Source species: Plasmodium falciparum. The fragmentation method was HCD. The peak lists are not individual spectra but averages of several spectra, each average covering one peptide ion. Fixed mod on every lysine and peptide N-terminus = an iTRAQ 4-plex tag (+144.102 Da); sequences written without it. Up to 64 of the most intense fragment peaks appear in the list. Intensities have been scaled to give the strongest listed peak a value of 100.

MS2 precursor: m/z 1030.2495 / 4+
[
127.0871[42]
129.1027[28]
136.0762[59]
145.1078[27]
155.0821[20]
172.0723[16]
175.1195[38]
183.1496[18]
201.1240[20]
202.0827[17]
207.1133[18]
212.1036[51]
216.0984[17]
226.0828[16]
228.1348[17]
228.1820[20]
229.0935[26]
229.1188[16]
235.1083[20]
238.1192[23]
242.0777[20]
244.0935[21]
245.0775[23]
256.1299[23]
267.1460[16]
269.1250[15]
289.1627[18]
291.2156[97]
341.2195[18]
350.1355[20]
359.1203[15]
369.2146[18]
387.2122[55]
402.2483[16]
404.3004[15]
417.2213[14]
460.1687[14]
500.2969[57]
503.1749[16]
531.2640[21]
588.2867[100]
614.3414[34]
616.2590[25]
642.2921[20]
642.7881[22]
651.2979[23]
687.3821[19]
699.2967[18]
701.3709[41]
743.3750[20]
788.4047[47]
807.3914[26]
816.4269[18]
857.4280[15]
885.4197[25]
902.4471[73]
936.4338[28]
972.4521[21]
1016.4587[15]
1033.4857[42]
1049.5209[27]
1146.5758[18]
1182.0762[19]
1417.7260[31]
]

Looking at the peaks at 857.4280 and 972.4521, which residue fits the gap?
The step is 115.0241; aspartate (D) has residue mass 115.0269 and matches it.

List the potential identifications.
NQINENDNNTFVELKEGDLFSFDLMNSLGNQNR
Estimated confidence: 0.99

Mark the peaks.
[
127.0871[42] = ?
129.1027[28] = ?
136.0762[59] = ?
145.1078[27] = whole tag
155.0821[20] = ?
172.0723[16] = int. GN
175.1195[38] = y1
183.1496[18] = ?
201.1240[20] = int. SL
202.0827[17] = int. NS
207.1133[18] = int. FS-CO
212.1036[51] = ?
216.0984[17] = int. NT
226.0828[16] = int. NE-H2O
228.1348[17] = int. IN
228.1820[20] = ?
229.0935[26] = int. NN
229.1188[16] = int. VE
235.1083[20] = int. FS
238.1192[23] = ?
242.0777[20] = ?
244.0935[21] = int. NE
245.0775[23] = ?
256.1299[23] = ?
267.1460[16] = ?
269.1250[15] = ?
289.1627[18] = y2
291.2156[97] = ?
341.2195[18] = ?
350.1355[20] = int. SFD
359.1203[15] = int. END
369.2146[18] = ?
387.2122[55] = b2
402.2483[16] = int. KE
404.3004[15] = ?
417.2213[14] = y3
460.1687[14] = ?
500.2969[57] = b3
503.1749[16] = ?
531.2640[21] = y4
588.2867[100] = y5
614.3414[34] = b4
616.2590[25] = ?
642.2921[20] = ?
642.7881[22] = ?
651.2979[23] = ?
687.3821[19] = ?
699.2967[18] = ?
701.3709[41] = y6
743.3750[20] = ?
788.4047[47] = y7
807.3914[26] = ?
816.4269[18] = ?
857.4280[15] = b6
885.4197[25] = y8-NH3
902.4471[73] = y8
936.4338[28] = ?
972.4521[21] = b7
1016.4587[15] = y9-NH3
1033.4857[42] = y9
1049.5209[27] = y26+++
1146.5758[18] = y10
1182.0762[19] = b18++
1417.7260[31] = ?
]

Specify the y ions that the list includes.
y1, y2, y3, y4, y5, y6, y7, y8, y9, y10 and y26.

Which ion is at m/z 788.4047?
The ion at m/z 788.4047 is y7, corresponding to the last 7 residues (SLGNQNR), charge 1+.

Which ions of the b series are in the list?
b2, b3, b4, b6, b7 and b18.